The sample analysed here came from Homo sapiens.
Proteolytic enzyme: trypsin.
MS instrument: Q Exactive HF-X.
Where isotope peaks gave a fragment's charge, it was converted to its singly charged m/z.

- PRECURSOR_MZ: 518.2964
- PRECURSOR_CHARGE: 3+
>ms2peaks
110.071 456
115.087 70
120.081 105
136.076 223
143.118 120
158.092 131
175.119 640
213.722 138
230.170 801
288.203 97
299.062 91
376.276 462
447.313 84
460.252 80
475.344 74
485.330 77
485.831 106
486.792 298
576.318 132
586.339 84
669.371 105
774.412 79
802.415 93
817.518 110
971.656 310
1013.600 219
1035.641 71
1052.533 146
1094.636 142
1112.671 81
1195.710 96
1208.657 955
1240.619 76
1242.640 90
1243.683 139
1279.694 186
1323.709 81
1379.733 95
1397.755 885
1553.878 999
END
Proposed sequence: [TMT6plex]-TK[TMT6plex]EFEDAVR
Certainty: 0.98
Runners-up: none in contention
Monoisotopic mass: 1551.8663 Da
Precursor mass error: +0.7 ppm
Matched intensity: 33%
Bond coverage: 5 of 8
From protein: ER degradation-enhancing alpha-mannosidase-like protein 3 (EDEM3, Q9BZQ6)
Organism: Homo sapiens
Annotation: 1208.657 = b6, 230.170 = cleaved tag, 175.119 = y1, 1279.694 = b7, 158.092 = y1-NH3, 817.518 = b3, 120.081 = imm(F), 460.252 = y4